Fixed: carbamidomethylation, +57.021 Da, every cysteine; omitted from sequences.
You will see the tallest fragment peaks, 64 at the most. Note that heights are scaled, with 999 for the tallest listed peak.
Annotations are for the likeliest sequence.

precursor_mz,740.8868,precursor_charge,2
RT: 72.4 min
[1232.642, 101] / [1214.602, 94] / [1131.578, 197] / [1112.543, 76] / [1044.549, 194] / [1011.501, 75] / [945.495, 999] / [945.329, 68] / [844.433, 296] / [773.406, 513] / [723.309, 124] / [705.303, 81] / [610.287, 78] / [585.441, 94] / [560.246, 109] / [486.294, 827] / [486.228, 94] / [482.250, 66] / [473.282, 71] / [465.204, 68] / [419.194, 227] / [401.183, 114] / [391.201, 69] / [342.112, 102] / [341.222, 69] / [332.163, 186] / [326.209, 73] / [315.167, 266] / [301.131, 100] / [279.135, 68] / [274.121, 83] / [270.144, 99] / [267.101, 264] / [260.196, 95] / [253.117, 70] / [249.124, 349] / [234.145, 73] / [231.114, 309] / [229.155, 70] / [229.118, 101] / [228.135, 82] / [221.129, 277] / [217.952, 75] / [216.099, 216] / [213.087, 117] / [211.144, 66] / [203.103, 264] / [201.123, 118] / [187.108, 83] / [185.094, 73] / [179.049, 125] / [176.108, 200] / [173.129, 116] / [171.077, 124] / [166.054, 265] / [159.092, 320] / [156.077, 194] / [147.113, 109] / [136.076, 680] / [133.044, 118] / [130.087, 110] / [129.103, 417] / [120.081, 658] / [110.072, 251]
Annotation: y9 = 945.495, y4 = 486.294, imm(F) = 120.081, y7 = 773.406, y1-H2O = 129.103, b2 = 249.124, b2-H2O = 231.114, y8 = 844.433, a2 = 221.129, internal TT = 203.103, b4-H2O = 419.194, y11 = 1131.578, y10 = 1044.549, b3-H2O = 332.163, internal VT = 201.123, internal VT-CO = 173.129, y1-NH3 = 130.087, y1 = 147.113, y12 = 1232.642, y2 = 260.196, internal SV = 187.108, internal TT-H2O = 185.094
Top hit: FTTSVTAGTEPELK
Conf.: 99%
Mods: none
Chemical formula: C65H105N15O24
Monoisotopic mass: 1479.7457 Da
Mass error: +9.0 ppm
Share of listed intensity explained: 54%
Backbone bonds with an ion: 9 of 13
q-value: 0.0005
Protein match: Tight junction protein ZO-1 (NEMVEDRAFT_v1g242549, A7S398)
Location: 387-400
Observed mass: 1479.759 Da
Cleavage: one end was not made by the enzyme
Order taken from the database: F1-T2, G8-E10, P11-E12

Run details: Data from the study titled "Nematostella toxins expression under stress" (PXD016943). Source organism: Nematostella vectensis. Recorded for this sample: material: whole polyps (3 females pooled); strain: North Carolina population; treatment: control (20 °C, normal conditions). Protease for the digest: trypsin. Recorded with HCD fragmentation (instrument: Q Exactive).